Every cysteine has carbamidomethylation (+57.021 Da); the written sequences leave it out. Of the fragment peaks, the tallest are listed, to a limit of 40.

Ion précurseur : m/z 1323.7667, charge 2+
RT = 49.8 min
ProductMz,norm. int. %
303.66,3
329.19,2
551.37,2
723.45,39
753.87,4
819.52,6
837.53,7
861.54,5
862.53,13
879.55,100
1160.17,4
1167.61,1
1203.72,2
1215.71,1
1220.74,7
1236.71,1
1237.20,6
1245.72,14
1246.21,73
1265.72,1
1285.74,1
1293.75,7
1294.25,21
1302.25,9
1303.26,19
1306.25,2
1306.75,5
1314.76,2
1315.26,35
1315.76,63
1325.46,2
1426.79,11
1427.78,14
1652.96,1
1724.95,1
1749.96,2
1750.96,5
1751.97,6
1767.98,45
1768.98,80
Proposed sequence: KNVFIIGATNRPDIIDPAILRPGR (confidence 60%); else something else (confidence 40%)
Identified fragments: y3 (329.19), int(PAILR) (551.37), y8-NH3 (862.53), y8 (879.55), y11-NH3 (1203.72), y11 (1220.74), b23(2+) (1236.71), b12-H2O (1293.75), parent-H2O(2+) (1314.76), parent-NH3(2+) (1315.26), parent-NH3(2+)+i (1315.76), b13 (1426.79), b13+i (1427.78), b15 (1652.96), b16-H2O (1749.96), b16-NH3 (1750.96), b16-NH3+i (1751.97), b16 (1767.98), b16+i (1768.98)

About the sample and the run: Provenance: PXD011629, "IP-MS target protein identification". Recorded for this sample: material: SDS-PAGE gel band of immunoprecipitate; treatment: immunoprecipitation with monoclonal antibody; extract: antibody pull-down, in-gel digest. The peptides result from digestion with trypsin. The spectra were recorded with HCD fragmentation.